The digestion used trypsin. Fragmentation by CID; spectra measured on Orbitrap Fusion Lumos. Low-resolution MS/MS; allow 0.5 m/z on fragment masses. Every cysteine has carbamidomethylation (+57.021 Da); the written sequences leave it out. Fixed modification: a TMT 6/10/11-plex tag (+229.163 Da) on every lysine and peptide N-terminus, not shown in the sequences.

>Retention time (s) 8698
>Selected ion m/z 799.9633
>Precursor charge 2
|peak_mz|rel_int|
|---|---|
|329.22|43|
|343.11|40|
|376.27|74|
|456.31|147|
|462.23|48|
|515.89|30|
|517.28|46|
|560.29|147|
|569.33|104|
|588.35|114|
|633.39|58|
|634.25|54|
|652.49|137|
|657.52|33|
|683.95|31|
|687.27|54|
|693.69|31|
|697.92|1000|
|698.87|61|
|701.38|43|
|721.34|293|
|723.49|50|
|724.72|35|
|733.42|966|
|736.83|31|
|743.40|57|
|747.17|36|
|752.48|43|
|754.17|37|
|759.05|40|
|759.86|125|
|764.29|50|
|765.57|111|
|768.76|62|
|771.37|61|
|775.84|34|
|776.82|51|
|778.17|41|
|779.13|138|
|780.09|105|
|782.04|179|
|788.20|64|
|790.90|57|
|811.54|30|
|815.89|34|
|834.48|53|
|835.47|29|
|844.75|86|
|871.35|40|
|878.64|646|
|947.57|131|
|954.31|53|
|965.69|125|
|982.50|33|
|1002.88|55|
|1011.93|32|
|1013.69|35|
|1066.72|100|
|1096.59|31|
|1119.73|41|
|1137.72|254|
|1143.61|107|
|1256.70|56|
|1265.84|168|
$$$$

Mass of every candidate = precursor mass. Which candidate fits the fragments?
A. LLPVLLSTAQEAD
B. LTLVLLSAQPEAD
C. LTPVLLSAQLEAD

A fits best. How many b and y ions match? 16 for A, 3 for B and 4 for C.

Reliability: firm
Fragment matches: y4 at 462.23, y7 at 721.34, y8 at 834.48, y9 at 947.57, y11 at 1143.61, y12 at 1256.70, b2 at 456.31, b4 at 652.49, b5 at 765.57, b6 at 878.64, b7 at 965.69, b8 at 1066.72, b9 at 1137.72, b10 at 1265.84, b9-H2O at 1119.73, y8 isotope at 835.47